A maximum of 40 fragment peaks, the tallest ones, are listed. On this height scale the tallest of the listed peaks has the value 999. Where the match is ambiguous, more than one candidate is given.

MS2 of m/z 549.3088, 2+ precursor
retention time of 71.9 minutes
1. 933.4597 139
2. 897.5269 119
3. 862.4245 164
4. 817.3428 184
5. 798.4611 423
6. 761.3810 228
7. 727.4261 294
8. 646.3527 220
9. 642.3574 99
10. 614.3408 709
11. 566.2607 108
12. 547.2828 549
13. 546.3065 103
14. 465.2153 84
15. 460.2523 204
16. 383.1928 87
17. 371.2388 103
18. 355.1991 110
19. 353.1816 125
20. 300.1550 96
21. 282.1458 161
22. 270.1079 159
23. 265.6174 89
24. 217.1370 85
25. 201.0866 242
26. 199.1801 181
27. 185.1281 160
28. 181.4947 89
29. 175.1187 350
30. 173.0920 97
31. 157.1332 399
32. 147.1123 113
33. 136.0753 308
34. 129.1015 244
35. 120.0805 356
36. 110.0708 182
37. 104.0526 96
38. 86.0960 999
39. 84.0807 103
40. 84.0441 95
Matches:
  EAVALGWVPR (0.99)
Formula: C51H80N14O13; Monoisotopic mass: 1096.6029 Da; Precursor error: +0.1 ppm; Matched intensity: 51%; Backbone bonds with an ion: 6 of 9; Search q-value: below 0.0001; Source protein: C3H1-type domain-containing protein (TGME49_306400, S8G6X4); Organism: Toxoplasma gondii; Stretches of unproven order: E1-A2, G6-W7, V8-P9
Peak annotations:
imm. L/I 86.0960
y5 614.3408
y7 798.4611
int. AL-CO 157.1332
y1 175.1187
y6 727.4261
b2 201.0866
b3-H2O 282.1458
int. AL 185.1281
b4-H2O 353.1816
y8 897.5269
y3 371.2388
a2 173.0920
b3 300.1550
imm. E-H2O 84.0441

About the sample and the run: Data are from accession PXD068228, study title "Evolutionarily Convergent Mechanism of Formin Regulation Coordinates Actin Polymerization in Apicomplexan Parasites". This sample is of Toxoplasma gondii ME49 origin. Sample conditions: strain: ME49; extract: in-gel tryptic digest. Cleavage enzyme: trypsin. Data acquired on Orbitrap Eclipse.